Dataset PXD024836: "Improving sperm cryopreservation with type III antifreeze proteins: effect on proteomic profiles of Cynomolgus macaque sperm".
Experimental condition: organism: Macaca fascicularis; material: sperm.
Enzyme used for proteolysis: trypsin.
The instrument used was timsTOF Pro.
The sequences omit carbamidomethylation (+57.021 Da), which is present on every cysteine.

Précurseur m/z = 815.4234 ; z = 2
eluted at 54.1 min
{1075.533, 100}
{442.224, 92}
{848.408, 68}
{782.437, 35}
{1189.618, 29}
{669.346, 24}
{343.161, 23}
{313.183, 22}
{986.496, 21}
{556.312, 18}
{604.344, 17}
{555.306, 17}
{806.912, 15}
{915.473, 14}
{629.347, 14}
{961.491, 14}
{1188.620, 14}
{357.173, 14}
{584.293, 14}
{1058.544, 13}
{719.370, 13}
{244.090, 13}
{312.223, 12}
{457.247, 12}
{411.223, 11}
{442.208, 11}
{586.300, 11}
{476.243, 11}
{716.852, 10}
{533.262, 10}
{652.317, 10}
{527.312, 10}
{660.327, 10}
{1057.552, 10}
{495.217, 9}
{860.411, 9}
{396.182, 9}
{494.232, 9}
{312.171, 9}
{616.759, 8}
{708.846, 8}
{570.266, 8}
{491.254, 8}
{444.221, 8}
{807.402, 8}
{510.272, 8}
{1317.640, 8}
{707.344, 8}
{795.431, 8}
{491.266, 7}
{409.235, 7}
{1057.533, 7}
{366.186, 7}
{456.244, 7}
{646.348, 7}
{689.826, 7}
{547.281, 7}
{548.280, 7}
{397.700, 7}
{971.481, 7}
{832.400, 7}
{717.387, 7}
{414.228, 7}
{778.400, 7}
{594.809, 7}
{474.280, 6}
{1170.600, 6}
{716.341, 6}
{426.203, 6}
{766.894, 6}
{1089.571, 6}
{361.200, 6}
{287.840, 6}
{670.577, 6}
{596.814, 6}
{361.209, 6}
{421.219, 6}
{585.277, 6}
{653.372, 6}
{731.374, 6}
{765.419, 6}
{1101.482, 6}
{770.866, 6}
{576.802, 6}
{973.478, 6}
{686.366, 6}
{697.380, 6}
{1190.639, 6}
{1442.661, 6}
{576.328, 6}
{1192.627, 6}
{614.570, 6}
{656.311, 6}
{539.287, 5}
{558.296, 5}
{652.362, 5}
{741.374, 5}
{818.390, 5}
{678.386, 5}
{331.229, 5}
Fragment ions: 244.090 = int NE; 313.183 = b3; 331.229 = y3; 357.173 = int NEI; 414.228 = a4; 442.224 = b4; 491.266 = y4; 527.312 = a5; 555.306 = b5; 586.300 = y10-NH3(2+); 594.809 = y10(2+); 604.344 = y5; 652.317 = b6-NH3; 669.346 = b6; 707.344 = y12-H2O(2+); 716.341 = y12(2+); 719.370 = y6; 765.419 = b7-NH3; 782.437 = b7; 806.912 = prec-NH3(2+); 848.408 = y7; 961.491 = y8; 1057.533 = y9-H2O; 1075.533 = y9; 1170.600 = y10-H2O; 1188.620 = y10; 1317.640 = y11
Top hit: VVNEINIEDLCLAK
Certainty: 99%
Other candidates: none in contention
Modified residues: only the fixed ones; Mass error: -7.4 ppm; Cleavages seen: 10 of 13; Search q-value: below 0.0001; Order not fixed by the main ion series: L12-K14